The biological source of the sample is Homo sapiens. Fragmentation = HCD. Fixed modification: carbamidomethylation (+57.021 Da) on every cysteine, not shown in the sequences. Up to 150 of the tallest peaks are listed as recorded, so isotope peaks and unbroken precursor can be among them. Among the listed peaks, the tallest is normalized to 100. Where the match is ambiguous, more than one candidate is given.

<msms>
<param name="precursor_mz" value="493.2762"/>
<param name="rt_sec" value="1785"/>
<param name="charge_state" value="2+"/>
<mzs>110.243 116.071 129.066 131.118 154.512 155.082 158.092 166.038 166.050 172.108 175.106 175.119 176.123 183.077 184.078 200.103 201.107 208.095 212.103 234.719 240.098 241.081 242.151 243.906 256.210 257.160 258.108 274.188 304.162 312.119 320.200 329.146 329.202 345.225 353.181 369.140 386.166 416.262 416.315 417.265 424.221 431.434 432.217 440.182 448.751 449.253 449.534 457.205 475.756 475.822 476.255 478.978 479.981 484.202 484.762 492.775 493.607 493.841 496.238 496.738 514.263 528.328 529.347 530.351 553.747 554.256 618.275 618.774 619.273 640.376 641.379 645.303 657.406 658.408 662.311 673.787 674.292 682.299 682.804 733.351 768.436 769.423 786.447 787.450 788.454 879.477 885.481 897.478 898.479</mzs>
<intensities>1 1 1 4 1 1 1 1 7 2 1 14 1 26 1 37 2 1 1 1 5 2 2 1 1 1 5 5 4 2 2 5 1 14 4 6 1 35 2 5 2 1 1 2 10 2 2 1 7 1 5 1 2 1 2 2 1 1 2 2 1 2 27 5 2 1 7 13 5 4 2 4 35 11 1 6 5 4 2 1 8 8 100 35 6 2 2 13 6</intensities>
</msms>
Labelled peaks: 175.119 y(1) | 274.188 y(2) | 345.225 y(3) | 416.262 y(4) | 529.347 y(5) | 657.406 y(6) | 786.447 y(7) | 158.092 y(1)-NH3 | 257.160 y(2)-NH3 | 640.376 y(6)-NH3 | 768.436 y(7)-H2O | 769.423 y(7)-NH3 | 240.098 EQ-H2O internal | 242.151 QL internal | 258.108 EQ internal | 176.123 y(1) iso1 | 417.265 y(4) iso1 | 530.351 y(5) iso1 | 641.379 y(6)-NH3 iso1 | 658.408 y(6) iso1 | 787.450 y(7) iso1 | 788.454 y(7) iso2
Suggested sequence: [Carbamyl]-REQLAAVR
Match confidence: fairly confident, 90%
Modified residues: carbamylation on the N-terminus | Measured neutral mass: 984.538 Da | Order not shown by the fragments: none